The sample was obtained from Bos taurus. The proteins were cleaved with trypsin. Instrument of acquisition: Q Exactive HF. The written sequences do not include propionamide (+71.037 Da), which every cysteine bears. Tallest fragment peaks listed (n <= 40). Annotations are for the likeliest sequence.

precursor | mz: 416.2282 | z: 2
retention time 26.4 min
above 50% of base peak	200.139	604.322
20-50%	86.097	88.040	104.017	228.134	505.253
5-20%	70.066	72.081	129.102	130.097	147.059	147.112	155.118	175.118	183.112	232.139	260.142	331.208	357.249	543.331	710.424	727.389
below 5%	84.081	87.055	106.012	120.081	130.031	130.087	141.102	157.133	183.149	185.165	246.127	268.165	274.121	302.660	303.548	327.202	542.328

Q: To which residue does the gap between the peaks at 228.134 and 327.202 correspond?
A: Observed 99.068, residue mass 99.068, matched to valine (V).

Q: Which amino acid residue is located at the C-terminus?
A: It is arginine (R).

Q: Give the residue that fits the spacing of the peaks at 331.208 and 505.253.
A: Spacing 174.045 -> cysteine (C) with propionamide, residue mass 174.046.

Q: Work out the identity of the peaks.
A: y1+ +R at 175.118; y2+ +G at 232.139; y3+ +V at 331.208; y4+ +C at 505.253; y5+ +V at 604.322; y5++ at 302.660; b2+ +NI at 228.134; b3+ +V at 327.202; a1+ at 87.055; a2+ at 200.139; internal-VC-CO at 246.127; internal-VC at 274.121; immonium V at 72.081; immonium L/I at 86.097

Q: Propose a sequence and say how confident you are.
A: {"NIVCVGR": 0.95}

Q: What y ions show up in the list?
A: y1, y2, y3, y4 and y5.

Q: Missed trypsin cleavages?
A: Zero missed sites.